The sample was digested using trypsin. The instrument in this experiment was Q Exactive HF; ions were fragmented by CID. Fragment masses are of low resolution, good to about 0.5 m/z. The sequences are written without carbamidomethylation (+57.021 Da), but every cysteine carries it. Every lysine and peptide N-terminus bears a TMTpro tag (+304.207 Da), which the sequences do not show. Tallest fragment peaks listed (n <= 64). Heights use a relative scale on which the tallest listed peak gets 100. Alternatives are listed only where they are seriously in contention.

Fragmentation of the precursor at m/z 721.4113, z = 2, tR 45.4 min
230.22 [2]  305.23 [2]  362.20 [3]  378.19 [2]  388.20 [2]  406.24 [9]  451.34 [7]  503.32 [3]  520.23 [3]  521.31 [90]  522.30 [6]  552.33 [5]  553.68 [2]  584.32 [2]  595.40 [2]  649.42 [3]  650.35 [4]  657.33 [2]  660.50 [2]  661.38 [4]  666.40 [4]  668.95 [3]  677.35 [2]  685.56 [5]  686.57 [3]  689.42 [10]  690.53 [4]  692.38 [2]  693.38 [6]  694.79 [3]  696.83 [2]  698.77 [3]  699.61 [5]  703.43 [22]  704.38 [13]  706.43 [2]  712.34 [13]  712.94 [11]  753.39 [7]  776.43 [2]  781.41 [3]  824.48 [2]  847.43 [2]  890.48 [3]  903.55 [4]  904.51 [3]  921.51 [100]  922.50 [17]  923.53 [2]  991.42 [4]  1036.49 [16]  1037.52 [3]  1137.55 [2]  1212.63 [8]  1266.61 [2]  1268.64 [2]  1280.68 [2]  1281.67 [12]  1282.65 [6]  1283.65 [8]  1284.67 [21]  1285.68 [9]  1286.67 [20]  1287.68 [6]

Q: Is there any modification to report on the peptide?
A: No modification to report.

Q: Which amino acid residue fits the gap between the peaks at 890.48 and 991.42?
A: Delta = 100.94; match: threonine (T) (residue mass 101.05).

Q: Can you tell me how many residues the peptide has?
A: 8 amino acid residues.

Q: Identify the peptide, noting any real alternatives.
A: TDPASNTK
Chance of being right: 0.99

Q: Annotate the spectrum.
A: 406.24 is b1, 451.34 is y1, 503.32 is b2-H2O, 521.31 is b2, 522.30 is b2 M+1, 552.33 is y2, 649.42 is y3-NH3, 661.38 is a4, 666.40 is y3, 689.42 is b4, 690.53 is b4 M+1, 712.34 is prec-H2O(2+), 753.39 is y4, 776.43 is b5, 890.48 is b6, 903.55 is y6-H2O, 921.51 is y6, 922.50 is y6 M+1, 991.42 is b7, 1036.49 is y7, 1037.52 is y7 M+1

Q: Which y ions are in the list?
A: y1, y2, y3, y4, y6 and y7.